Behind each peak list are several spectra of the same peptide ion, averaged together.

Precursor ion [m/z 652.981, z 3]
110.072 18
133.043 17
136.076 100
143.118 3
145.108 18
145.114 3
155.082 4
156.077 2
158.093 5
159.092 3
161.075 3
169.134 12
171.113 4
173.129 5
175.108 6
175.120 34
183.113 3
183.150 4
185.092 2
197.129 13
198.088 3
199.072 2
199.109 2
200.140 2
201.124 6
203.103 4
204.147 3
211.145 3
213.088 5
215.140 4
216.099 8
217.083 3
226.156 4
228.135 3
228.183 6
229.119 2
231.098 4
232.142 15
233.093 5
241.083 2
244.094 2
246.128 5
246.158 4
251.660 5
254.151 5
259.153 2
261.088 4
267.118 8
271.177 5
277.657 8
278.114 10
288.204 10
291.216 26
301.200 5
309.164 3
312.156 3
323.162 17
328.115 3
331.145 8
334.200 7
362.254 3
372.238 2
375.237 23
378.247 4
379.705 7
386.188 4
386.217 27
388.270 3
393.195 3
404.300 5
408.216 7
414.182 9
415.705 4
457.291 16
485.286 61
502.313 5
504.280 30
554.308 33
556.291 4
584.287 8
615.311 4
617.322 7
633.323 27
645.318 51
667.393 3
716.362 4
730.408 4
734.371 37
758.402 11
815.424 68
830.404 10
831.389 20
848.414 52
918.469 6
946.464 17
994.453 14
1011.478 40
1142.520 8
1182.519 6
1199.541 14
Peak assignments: 175.120 y1, 288.204 y2, 375.237 y3, 504.280 y4, 633.323 y5, 734.371 y6, 848.414 y7, 1011.478 y8, 1142.520 y9, 1199.541 y10, 232.142 b1, 386.217 b3, 485.286 b4, 645.318 b5, 758.402 b6, 815.424 b7, 946.464 b8, 158.093 y1-NH3, 271.177 y2-NH3, 615.311 y5-H2O, 716.362 y6-H2O, 830.404 y7-H2O, 831.389 y7-NH3, 415.705 y7-H2O++, 994.453 y8-NH3, 1182.519 y10-NH3, 204.147 a1, 301.200 a2, 457.291 a4, 617.322 a5, 730.408 a6, 918.469 a8, 143.118 internal LG-CO, 155.082 internal PG, 171.113 internal LG, 173.129 internal SI-CO, 183.113 internal SI-H2O, 198.088 internal NT-H2O, 199.072 internal ES-H2O, 201.124 internal SI, 203.103 internal TE-CO, 213.088 internal TE-H2O, 216.099 internal NT, 217.083 internal ES, 231.098 internal TE, 254.151 internal PGV, 278.114 internal YN, 331.145 internal C[Carbamidomethyl]LG, 414.182 internal PGVC[Carbamidomethyl], 584.287 internal PGVC[Carbamidomethyl]LG, 133.043 Imm-C(cam), 136.076 Imm-Y, 145.108 whole tag
Peptide call: [iTRAQ4plex]-SPGVC[Carbamidomethyl]LGMYNTEESIR
P(correct): 99%
Mods: an iTRAQ 4-plex tag on the N-terminus and carbamidomethylation on C5; Molecular formula: C79[13C]3H133N22[15N]O28S2; Calculated monoisotopic mass: 1955.9203 Da; Intensity explained: 76%; Bonds covered: 14 of 15; Residues the ladder does not order: P2-G3

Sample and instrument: The sample analysed here came from Plasmodium falciparum. Spectra were acquired by HCD fragmentation.